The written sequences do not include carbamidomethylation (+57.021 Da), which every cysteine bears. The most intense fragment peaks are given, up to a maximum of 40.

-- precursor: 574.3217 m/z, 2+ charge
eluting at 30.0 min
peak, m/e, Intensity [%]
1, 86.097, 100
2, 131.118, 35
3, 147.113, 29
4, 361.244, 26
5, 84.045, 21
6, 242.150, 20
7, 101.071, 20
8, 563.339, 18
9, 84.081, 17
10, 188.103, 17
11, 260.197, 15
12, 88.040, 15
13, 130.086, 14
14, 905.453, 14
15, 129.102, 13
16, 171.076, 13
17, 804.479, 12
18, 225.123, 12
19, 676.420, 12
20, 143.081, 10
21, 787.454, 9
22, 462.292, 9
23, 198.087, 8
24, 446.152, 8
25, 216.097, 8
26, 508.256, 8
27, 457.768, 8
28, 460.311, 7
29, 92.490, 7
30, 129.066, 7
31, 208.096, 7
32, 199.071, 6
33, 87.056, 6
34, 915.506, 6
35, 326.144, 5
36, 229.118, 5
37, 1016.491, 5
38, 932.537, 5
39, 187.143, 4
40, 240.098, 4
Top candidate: NTQQLTTTIK
Est. probability: 99%
Error: +3.8 ppm
Bonds covered: 8 of 9
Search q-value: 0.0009
Peaks accounted for: 84.045 [imm. Q-NH3] | 84.081 [imm. K-NH3] | 86.097 [imm. L/I] | 87.056 [a1] | 101.071 [imm. Q] | 129.102 [y1-H2O] | 130.086 [y1-NH3] | 147.113 [y1] | 188.103 [a2] | 198.087 [b2-H2O] | 199.071 [b2-NH3] | 216.097 [b2] | 242.150 [int. QL] | 260.197 [y2] | 326.144 [b3-H2O] | 361.244 [y3] | 457.768 [y8-H2O²⁺] | 462.292 [y4] | 563.339 [y5] | 676.420 [y6] | 787.454 [y7-NH3] | 804.479 [y7] | 915.506 [y8-NH3] | 932.537 [y8]

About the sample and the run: Biological source: Sparus aurata. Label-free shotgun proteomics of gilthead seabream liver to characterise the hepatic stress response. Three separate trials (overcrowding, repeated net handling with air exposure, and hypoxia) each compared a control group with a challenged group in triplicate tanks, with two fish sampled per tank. Experimental condition: material: liver; trial: overcrowding; time: 54 days. Digestion enzyme: trypsin. Acquisition instrument: Q Exactive.